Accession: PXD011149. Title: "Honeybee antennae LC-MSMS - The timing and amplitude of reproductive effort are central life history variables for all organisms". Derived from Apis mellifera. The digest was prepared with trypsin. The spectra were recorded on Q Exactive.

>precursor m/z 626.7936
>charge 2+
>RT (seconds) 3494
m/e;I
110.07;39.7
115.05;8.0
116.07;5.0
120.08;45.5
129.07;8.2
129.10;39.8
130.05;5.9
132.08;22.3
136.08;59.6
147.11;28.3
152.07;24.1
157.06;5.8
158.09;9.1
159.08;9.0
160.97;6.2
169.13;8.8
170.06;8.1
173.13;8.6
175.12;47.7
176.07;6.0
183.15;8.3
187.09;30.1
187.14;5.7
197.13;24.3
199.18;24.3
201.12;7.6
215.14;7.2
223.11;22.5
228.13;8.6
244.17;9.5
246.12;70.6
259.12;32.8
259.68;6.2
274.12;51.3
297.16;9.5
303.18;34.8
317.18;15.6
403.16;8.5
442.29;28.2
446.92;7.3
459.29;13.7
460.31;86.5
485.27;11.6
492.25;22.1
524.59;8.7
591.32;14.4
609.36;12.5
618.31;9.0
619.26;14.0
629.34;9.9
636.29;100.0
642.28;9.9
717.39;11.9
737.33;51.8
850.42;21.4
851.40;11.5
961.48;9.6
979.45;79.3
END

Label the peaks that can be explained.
[(636.29, "y5"), (979.45, "y8"), (246.12, "a2"), (737.33, "y6"), (274.12, "b2"), (175.12, "y1"), (120.08, "F immonium"), (850.42, "y7"), (619.26, "y5-NH3"), (158.09, "y1-NH3"), (403.16, "b3")]

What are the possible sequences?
{"SWELTPFC(cam)GR": "99%"}

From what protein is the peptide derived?
Uncharacterized protein LOC411622 (411622, A0A7M7R8E8), residues 58 to 67.

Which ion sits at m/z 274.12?
The ion b2 accounts for m/z 274.12: the first 2 residues (SW), charge 1+.

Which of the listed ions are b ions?
b2 and b3.